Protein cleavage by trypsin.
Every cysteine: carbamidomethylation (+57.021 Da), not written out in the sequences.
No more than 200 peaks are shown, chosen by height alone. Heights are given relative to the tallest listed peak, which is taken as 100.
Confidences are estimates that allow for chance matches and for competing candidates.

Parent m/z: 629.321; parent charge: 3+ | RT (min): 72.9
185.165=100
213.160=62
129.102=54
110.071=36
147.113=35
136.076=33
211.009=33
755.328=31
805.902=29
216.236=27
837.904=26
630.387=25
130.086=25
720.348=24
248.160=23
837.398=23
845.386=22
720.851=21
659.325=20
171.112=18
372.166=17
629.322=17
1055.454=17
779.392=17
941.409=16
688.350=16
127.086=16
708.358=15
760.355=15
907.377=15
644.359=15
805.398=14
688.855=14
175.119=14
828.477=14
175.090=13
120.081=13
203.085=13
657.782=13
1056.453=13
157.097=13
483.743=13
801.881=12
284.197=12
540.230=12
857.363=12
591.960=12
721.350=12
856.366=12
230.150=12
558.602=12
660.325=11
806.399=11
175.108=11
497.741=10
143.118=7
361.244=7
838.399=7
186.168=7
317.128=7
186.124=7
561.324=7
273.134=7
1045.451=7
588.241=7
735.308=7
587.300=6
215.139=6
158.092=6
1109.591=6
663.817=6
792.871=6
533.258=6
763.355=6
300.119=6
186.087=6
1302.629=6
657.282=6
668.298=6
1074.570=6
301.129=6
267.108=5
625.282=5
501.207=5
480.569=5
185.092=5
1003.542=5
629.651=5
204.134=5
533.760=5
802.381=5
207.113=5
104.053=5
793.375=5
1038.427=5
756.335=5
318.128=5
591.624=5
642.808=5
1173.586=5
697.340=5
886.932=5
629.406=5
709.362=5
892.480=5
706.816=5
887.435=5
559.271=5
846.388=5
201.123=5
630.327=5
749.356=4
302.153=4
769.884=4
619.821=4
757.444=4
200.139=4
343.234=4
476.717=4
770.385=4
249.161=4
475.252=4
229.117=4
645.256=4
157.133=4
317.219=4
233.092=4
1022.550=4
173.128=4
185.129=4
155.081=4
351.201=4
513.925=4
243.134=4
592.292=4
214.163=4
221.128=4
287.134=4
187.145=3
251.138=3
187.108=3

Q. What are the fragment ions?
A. 147.113: y1 | 248.160: y2 | 361.244: y3 | 561.324: y5 | 708.358: y6 | 892.480: y8 | 1173.586: y11 | 587.300: y11^2 | 1302.629: y12 | 720.348: y13^2 | 801.881: y14^2 | 837.398: y15^2 | 558.602: y15^3 | 886.932: y16^2 | 591.624: y16^3 | 213.160: b2 | 284.197: b3 | 497.741: b9^2 | 533.258: b10^2 | 763.355: b14^2 | 129.102: y1-H2O | 130.086: y1-NH3 | 230.150: y2-H2O | 343.234: y3-H2O | 644.359: y6-CH4SO | 757.444: y7-CH4SO | 828.477: y8-CH4SO | 1109.591: y11-CH4SO | 688.350: y13-CH4SO^2 | 769.884: y14-CH4SO^2 | 792.871: y14-H2O^2 | 805.398: y15-CH4SO^2 | 185.165: a2 | 629.322: precursor^3 | 372.166: int(AYH) | 501.207: int(AYHE) | 104.053: imm(M) | 110.071: imm(H) | 136.076: imm(Y) | 186.168: a2 13C | 214.163: b2 13C | 249.161: y2 13C | 533.760: b10^2 13C | 629.651: precursor^3 13C | 688.855: y13-CH4SO^2 13C | 709.362: y6 13C | 720.851: y13^2 13C | 721.350: y13^2 13C2 | 770.385: y14-CH4SO^2 13C | 793.375: y14-H2O^2 13C | 802.381: y14^2 13C | 837.904: y15^2 13C | 838.399: y15^2 13C2 | 887.435: y16^2 13C

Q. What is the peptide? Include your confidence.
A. IVAYHESGHALM(ox)AELTK [99%]